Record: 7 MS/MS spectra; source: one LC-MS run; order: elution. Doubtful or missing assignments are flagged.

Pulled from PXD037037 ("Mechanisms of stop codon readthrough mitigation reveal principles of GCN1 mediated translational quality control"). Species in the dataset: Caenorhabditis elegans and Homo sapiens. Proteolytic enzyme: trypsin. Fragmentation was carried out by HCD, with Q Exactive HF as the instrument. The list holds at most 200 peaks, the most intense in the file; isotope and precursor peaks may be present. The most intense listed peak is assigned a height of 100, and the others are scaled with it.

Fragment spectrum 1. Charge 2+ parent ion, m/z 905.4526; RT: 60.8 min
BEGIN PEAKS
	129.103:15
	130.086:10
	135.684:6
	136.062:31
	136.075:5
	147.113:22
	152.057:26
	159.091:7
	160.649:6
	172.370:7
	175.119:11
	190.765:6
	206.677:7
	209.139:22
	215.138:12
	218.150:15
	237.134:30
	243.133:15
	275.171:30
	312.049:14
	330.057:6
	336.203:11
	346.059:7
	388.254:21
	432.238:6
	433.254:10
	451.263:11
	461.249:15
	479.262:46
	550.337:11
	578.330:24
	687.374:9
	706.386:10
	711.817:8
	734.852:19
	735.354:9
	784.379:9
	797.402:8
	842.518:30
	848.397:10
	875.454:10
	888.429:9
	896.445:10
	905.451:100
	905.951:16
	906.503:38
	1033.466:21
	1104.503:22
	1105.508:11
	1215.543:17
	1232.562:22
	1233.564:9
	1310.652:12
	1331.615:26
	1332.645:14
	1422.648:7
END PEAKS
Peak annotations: 905.451 [precursor^2+]; 479.262 [b4]; 275.171 [y3]; 237.134 [internal VH]; 1331.615 [y13]; 578.330 [b5]; 147.113 [y1]; 1232.562 [y12]; 1104.503 [y11]; 209.139 [internal VH-CO]; 388.254 [y4]; 1033.466 [y10]; 734.852 [y14^2+]; 1215.543 [y12-NH3]; 905.951 [precursor^2+ 13C]; 218.150 [y2]; 461.249 [b4-H2O]; 129.103 [y1-H2O]; 243.133 [b2]; 215.138 [a2]; 1105.508 [y11 13C]; 550.337 [a5]; 451.263 [a4]; 336.203 [internal VHV]; 848.397 [y8]; 896.445 [precursor-H2O^2+]; 130.086 [y1-NH3]; 706.386 [b6]; 735.354 [y14^2+ 13C]; 784.379 [y15^2+]; 1233.564 [y12 13C]; 711.817 [b13^2+]; 1422.648 [b13]
First choice: EIVHVQAGQC[Carbamidomethyl]GNQ[Deamidated]IGAK
P(correct): 0.35
Other contenders: EIVHVQAGQC[Carbamidomethyl]GN[Deamidated]QIGAK (confidence 0.30); EIVHVQAGQ[Deamidated]C[Carbamidomethyl]GNQIGAK (confidence 0.25)
The peaks do not settle the modification site.

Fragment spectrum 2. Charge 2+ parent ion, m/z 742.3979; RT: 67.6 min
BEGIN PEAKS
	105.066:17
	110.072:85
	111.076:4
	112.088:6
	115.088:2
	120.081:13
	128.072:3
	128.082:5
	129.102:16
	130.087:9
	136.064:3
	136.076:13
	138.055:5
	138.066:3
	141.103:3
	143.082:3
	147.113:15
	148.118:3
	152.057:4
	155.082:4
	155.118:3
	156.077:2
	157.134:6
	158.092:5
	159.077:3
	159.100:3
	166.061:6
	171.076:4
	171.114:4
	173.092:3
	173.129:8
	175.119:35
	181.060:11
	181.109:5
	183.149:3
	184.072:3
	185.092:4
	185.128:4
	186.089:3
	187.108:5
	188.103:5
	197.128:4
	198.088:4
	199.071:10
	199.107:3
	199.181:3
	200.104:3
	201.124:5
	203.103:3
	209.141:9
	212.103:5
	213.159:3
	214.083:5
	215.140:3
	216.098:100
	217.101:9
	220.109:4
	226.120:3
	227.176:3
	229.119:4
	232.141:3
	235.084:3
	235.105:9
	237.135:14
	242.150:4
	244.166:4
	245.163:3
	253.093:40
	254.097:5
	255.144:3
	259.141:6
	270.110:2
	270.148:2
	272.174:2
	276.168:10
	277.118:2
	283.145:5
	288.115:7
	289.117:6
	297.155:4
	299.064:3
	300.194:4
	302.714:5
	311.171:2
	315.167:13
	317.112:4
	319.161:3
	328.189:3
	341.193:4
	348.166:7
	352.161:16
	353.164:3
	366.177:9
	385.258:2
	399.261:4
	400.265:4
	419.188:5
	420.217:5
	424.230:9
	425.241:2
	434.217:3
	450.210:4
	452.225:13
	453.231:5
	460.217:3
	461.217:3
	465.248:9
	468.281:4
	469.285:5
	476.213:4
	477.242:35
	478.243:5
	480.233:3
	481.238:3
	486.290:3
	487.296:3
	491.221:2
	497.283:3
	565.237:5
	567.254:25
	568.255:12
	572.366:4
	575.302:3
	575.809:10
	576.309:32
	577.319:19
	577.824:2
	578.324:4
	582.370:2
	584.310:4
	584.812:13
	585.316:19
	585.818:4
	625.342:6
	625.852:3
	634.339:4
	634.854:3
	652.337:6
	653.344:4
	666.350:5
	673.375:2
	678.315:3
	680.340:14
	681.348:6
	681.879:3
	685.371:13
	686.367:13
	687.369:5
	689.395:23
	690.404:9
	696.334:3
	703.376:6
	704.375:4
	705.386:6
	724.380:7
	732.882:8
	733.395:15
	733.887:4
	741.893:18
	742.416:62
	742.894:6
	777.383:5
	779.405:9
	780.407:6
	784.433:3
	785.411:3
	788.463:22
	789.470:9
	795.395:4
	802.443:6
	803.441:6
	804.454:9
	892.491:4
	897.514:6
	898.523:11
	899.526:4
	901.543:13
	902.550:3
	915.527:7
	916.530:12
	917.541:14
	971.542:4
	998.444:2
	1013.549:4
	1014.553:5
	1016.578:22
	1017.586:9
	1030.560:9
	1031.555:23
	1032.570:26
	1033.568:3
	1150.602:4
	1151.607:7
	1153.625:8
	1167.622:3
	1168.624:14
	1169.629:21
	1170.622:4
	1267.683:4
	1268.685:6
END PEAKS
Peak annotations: no assignments
First choice: no reliable match

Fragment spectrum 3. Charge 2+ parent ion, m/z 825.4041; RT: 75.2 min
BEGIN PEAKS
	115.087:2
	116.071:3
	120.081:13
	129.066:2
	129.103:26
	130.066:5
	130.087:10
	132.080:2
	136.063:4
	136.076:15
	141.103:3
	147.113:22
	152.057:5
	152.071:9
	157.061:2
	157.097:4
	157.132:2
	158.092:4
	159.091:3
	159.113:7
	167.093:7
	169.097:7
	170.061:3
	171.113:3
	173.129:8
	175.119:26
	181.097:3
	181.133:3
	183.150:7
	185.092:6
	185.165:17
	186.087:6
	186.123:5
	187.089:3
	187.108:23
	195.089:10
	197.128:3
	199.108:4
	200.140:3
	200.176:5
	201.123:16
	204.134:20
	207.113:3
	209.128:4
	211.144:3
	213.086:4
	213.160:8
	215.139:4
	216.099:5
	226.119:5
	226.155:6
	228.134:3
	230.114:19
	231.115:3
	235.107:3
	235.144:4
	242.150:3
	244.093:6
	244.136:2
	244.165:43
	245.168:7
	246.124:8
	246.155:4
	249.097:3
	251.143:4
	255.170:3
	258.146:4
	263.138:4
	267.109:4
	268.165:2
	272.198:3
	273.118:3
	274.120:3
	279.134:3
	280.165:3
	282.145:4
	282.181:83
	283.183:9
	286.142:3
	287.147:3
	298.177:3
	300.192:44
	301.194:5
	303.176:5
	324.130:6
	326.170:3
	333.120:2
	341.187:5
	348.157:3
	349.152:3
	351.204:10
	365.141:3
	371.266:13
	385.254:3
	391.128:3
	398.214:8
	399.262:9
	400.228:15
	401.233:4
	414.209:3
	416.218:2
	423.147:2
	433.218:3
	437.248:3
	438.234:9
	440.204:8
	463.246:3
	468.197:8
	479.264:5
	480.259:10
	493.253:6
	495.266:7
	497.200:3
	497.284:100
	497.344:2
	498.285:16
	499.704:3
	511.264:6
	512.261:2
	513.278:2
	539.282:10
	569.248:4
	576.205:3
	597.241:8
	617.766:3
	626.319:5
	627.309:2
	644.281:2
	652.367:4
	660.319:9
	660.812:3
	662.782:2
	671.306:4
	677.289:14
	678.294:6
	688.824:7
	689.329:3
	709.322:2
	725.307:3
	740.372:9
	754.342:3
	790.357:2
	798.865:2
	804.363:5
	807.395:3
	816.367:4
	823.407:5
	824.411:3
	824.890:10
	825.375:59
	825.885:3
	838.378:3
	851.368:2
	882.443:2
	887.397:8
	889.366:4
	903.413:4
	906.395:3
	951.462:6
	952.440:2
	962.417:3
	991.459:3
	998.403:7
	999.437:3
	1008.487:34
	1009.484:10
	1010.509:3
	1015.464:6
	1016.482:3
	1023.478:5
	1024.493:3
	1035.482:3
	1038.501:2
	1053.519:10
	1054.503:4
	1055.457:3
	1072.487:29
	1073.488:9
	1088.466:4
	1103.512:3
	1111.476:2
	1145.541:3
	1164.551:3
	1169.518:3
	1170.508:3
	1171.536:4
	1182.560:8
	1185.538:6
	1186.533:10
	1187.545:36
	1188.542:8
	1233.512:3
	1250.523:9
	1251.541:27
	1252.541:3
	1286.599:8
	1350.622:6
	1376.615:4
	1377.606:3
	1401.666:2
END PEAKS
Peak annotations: 497.284 [y5]; 282.181 [b3-H2O]; 300.192 [b3]; 1251.541 [y11]; 175.119 [y1]; 187.108 [b2]; 498.285 [y5 13C]; 136.076 [imm. Y]; 400.228 [y4]; 371.266 [a4]; 480.259 [y5-NH3]; 399.262 [b4]; 740.372 [y7]; 283.183 [b3-H2O 13C]; 169.097 [b2-H2O]; 159.113 [a2]; 1350.622 [y12]; 626.319 [y6]; 301.194 [b3 13C]; 226.119 [internal PGA]; 303.176 [y3]; 1088.466 [y10]; 158.092 [y1-NH3]; 903.413 [y8]; 401.233 [y4 13C]; 246.155 [y2]; 349.152 [internal YGQ]; 272.198 [a3]; 1252.541 [y11 13C]; 617.766 [y11-NH3^2+]; 1233.512 [y11-H2O]
First choice: VSLVYGQM[Dioxidation]NEPPGAR
P(correct): 0.90
Modified residues: dioxidation on M8
Chemical formula: C70H112N20O24S
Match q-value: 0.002

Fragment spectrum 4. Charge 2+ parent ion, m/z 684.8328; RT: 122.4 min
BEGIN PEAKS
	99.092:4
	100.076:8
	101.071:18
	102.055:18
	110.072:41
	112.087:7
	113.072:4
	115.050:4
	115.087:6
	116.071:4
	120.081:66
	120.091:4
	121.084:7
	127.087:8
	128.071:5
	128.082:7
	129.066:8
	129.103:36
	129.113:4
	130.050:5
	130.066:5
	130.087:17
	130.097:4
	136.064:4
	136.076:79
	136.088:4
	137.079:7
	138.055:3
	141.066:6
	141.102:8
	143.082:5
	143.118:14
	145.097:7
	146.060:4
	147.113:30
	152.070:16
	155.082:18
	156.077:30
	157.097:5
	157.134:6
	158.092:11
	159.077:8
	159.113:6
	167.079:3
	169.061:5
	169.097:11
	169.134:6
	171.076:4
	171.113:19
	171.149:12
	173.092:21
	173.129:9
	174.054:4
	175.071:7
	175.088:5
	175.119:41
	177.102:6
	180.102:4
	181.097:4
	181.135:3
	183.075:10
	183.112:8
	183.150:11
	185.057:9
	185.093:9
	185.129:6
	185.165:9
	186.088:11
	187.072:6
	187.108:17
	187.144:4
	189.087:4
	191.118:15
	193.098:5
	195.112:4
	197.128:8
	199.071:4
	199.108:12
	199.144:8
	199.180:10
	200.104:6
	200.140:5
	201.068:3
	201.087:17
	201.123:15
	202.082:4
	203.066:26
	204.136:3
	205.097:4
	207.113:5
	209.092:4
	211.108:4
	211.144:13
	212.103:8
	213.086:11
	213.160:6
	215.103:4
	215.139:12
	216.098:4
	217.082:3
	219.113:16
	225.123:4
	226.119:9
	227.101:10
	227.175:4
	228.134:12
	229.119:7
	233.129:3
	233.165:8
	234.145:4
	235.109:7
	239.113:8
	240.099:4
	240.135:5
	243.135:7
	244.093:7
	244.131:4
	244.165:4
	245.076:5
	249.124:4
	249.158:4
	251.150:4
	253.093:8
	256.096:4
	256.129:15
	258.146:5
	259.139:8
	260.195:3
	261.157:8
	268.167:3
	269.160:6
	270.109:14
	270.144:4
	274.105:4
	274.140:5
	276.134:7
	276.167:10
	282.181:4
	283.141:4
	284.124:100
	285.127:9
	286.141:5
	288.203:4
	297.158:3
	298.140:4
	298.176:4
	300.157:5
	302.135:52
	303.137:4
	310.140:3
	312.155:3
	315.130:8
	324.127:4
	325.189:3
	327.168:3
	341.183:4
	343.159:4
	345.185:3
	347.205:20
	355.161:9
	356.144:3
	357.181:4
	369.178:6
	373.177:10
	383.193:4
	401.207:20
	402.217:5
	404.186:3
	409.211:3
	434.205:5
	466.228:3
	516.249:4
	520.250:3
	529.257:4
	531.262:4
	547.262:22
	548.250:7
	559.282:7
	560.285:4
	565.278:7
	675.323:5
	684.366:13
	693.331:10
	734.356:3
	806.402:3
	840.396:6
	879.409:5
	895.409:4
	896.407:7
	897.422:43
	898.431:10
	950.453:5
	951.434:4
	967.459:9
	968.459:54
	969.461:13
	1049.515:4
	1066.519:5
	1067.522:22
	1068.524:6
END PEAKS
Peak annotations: 284.124 [b3-H2O]; 120.081 [imm. F]; 968.459 [y8]; 302.135 [b3]; 897.422 [y7]; 175.119 [y1]; 203.066 [b2]; 1067.522 [y9]; 547.262 [y4-H2O]; 347.205 [y3]; 401.207 [b4]; 101.071 [imm. Q]; 969.461 [y8 13C]; 228.134 [internal VAG]; 158.092 [y1-NH3]; 693.331 [y5]; 276.167 [y2]; 898.431 [y7 13C]; 285.127 [b3-H2O 13C]; 185.057 [b2-H2O]; 259.139 [y2-NH3]; 112.087 [imm. R-NH3]; 175.071 [a2]; 548.250 [y4-NH3]; 565.278 [y4]; 121.084 [imm. F 13C]; 276.134 [internal AGF]; 840.396 [y6]; 1068.524 [y9 13C]; 274.140 [a3]; 879.409 [y7-H2O]; 675.323 [y5-H2O]; 950.453 [y8-H2O]; 303.137 [b3 13C]; 529.257 [b6]; 951.434 [y8-NH3]; 1049.515 [y9-H2O]; 129.113 [imm. R]; 383.193 [b4-H2O]
First choice: DSVVAGFQW[Dioxidation]ATR
P(correct): 0.90
Modified residues: dioxidation on W9
Chemical formula: C60H89N17O20
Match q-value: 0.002

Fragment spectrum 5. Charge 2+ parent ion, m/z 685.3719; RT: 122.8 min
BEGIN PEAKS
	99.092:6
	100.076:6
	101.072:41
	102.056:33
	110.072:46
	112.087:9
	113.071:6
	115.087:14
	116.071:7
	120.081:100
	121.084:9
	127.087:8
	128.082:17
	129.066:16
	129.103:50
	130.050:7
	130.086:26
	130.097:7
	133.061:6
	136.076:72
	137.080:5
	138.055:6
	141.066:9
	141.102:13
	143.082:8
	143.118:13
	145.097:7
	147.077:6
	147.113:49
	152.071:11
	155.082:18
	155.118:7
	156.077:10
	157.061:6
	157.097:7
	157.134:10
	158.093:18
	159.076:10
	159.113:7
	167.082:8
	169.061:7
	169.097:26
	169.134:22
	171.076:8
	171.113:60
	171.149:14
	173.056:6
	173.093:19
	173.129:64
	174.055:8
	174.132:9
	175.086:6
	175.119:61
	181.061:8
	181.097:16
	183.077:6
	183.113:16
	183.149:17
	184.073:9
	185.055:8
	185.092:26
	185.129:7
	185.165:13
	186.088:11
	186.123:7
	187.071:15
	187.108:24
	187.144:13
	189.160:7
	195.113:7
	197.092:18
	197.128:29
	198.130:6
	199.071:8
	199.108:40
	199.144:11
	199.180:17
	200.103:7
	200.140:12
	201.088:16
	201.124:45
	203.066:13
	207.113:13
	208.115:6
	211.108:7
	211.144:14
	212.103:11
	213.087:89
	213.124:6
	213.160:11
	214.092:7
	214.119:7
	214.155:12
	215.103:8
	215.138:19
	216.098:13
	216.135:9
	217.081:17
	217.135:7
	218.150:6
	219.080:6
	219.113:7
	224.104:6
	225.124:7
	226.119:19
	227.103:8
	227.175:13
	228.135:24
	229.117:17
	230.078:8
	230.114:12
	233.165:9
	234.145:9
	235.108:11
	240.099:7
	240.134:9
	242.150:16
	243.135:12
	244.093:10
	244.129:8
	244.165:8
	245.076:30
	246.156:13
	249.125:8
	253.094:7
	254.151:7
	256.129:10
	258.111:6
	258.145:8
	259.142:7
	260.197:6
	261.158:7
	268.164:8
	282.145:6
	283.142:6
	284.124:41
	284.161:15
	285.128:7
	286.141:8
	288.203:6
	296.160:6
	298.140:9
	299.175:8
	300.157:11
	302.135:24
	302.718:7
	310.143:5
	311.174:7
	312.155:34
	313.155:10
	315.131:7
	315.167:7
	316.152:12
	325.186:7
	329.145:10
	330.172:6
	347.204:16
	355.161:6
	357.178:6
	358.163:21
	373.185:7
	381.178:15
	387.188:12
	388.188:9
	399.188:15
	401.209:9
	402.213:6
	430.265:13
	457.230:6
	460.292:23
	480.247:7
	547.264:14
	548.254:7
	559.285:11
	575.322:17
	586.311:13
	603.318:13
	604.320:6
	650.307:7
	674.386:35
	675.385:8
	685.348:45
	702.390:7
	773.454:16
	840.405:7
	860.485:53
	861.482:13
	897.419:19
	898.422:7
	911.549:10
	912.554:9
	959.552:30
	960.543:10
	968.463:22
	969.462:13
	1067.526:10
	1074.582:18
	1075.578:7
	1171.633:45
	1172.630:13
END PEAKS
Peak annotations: 175.119 [y1]; 171.113 [a2]; 860.485 [y8]; 1171.633 [y11]; 284.124 [internal DVS-H2O]; 199.108 [b2]; 674.386 [y6]; 312.155 [internal PDV]; 959.552 [y9]; 302.135 [internal DVS]; 460.292 [y4]; 1074.582 [y10]; 158.093 [y1-NH3]; 575.322 [y5]; 181.097 [b2-H2O]; 773.454 [y7]; 347.204 [y3]; 399.188 [internal PDVS]; 246.156 [y2]; 1172.630 [y11 13C]; 861.482 [y8 13C]; 313.155 [internal PDV 13C]; 112.087 [imm. R-NH3]; 675.385 [y6 13C]; 268.164 [a3]; 285.128 [internal DVS-H2O 13C]; 1075.578 [y10 13C]; 296.160 [b3]
First choice: PTPDVSVVDLTAR
P(correct): 0.99
Modified residues: none
Chemical formula: C59H100N16O21
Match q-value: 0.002

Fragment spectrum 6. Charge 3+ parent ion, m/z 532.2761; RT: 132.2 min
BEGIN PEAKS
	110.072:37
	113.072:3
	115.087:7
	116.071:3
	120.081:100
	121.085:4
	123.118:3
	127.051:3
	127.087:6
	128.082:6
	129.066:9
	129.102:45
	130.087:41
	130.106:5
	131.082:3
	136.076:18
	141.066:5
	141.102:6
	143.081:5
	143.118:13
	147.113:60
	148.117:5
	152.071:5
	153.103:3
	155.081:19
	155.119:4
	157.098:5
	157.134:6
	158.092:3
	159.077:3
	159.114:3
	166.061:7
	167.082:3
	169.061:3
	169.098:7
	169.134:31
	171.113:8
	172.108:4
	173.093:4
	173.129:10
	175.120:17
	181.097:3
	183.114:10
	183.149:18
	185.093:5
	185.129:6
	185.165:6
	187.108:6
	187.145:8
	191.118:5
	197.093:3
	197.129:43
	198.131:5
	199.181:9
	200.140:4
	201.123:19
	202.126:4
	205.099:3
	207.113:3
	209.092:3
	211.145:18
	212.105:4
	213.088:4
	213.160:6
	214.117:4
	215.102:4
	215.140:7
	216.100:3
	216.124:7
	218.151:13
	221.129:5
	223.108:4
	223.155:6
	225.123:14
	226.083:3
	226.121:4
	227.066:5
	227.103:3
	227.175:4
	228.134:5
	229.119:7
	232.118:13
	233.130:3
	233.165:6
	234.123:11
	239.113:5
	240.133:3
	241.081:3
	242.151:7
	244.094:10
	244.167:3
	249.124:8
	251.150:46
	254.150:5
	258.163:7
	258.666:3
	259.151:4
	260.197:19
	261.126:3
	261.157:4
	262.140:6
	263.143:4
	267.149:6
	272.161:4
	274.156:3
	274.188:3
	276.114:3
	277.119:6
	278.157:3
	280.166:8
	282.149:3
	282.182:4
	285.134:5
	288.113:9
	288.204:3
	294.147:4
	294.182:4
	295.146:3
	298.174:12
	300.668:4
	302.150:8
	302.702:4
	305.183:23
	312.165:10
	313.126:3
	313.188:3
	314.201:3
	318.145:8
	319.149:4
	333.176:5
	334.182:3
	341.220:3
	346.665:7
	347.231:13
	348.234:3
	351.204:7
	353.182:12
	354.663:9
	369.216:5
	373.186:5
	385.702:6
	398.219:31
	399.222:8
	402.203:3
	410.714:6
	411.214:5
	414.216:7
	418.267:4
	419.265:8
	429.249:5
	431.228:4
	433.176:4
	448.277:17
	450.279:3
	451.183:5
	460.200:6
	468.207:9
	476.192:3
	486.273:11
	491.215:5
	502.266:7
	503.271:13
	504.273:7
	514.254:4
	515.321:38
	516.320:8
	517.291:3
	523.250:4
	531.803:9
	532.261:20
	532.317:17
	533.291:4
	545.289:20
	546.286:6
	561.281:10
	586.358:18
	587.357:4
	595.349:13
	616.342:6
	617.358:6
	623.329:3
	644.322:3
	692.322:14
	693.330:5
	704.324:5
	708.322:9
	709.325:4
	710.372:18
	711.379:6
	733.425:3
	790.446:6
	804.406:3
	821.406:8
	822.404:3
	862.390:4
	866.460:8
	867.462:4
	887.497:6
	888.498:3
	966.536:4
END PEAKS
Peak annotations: 120.081 [imm. F]; 147.113 [y1]; 251.150 [b2]; 129.102 [y1-H2O]; 130.087 [y1-NH3]; 515.321 [y5]; 110.072 [imm. H]; 398.219 [b3]; 305.183 [y3]; 545.289 [b4]; 201.123 [y2-NH3]; 586.358 [y6]; 692.322 [b5]; 218.151 [y2]; 298.174 [internal PLS]; 516.320 [y5 13C]; 399.222 [b3 13C]; 318.145 [internal P[Oxidation]GF]; 280.166 [internal PLS-H2O]; 258.163 [y5^2+]; 346.665 [b5^2+]; 223.155 [a2]; 790.446 [y8]; 369.216 [internal APLS]; 373.186 [internal GFAP]; 254.150 [internal LSA-H2O]; 130.106 [y1-H2O 13C]; 693.330 [b5 13C]; 429.249 [internal FAPL]; 148.117 [y1 13C]; 121.085 [imm. F 13C]; 272.161 [internal LSA]; 202.126 [y2-NH3 13C]; 418.267 [y4]; 319.149 [internal P[Oxidation]GF 13C]; 282.182 [internal APL]; 862.390 [b7]; 200.140 [y2-H2O]; 587.357 [y6 13C]; 517.291 [a4]; 733.425 [y7]; 258.666 [y5^2+ 13C]
First choice: LHFFM[Oxidation]P[Oxidation]GFAPLSAK
P(correct): 0.75
Other contenders: something unlisted (confidence 0.25)

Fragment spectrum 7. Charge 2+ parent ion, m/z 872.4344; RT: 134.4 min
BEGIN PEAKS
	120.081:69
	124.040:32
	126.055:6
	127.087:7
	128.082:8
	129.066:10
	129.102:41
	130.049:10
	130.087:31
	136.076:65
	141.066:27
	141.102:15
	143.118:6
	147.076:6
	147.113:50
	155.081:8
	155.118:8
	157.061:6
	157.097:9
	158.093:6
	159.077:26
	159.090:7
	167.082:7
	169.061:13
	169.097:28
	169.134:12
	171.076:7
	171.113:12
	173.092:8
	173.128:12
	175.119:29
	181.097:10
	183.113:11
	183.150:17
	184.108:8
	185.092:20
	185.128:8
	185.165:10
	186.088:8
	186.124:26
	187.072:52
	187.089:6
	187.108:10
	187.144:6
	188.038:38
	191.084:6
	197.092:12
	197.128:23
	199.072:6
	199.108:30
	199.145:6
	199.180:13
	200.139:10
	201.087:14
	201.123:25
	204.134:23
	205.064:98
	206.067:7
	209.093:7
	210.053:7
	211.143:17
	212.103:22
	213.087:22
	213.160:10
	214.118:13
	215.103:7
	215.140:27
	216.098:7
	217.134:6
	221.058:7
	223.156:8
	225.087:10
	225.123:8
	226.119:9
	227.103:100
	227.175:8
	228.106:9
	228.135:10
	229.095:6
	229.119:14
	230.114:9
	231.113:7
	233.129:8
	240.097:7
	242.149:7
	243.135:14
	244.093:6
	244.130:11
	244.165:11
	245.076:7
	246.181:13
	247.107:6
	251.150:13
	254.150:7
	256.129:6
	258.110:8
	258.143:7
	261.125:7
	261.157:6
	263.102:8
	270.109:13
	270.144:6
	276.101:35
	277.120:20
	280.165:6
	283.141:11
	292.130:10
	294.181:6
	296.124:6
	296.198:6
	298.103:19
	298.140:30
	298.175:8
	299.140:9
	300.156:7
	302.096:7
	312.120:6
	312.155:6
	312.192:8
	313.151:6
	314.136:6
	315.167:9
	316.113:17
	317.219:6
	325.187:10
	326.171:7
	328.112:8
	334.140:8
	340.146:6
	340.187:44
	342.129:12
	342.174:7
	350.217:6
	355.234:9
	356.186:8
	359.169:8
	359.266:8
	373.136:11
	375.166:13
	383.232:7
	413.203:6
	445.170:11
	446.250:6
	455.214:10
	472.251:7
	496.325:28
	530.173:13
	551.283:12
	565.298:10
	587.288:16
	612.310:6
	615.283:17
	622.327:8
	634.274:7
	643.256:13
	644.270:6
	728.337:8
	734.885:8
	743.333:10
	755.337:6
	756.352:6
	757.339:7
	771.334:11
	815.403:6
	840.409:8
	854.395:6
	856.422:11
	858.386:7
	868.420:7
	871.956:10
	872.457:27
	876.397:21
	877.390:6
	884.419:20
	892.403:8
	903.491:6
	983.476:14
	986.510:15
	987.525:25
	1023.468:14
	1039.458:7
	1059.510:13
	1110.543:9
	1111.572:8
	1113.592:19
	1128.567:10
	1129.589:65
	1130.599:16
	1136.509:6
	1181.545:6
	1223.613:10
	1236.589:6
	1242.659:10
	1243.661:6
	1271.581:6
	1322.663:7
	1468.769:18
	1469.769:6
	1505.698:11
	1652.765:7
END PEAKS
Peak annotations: 205.064 [b2]; 136.076 [imm. Y]; 1129.589 [y9]; 147.113 [y1]; 340.187 [internal PEL]; 129.102 [y1-H2O]; 276.101 [b3]; 130.087 [y1-NH3]; 298.140 [internal APE]; 496.325 [y4]; 141.066 [b2-CH4SO]; 212.103 [b3-CH4SO]; 1468.769 [y12]; 615.283 [b6]; 587.288 [a6]; 1130.599 [y9 13C]; 246.181 [y2]; 551.283 [b6-CH4SO]; 771.334 [internal P[Oxidation]EDLYH]; 565.298 [y9^2+]; 299.140 [internal APE 13C]; 359.266 [y3]; 734.885 [y12^2+]; 1111.572 [y9-H2O]; 634.274 [internal P[Oxidation]EDLY]; 206.067 [b2 13C]; 350.217 [internal HLV]; 1469.769 [y12 13C]
First choice: GM[Oxidation]APELP[Oxidation]EDLYHLVK
P(correct): 0.70
Other contenders: something unlisted (confidence 0.30)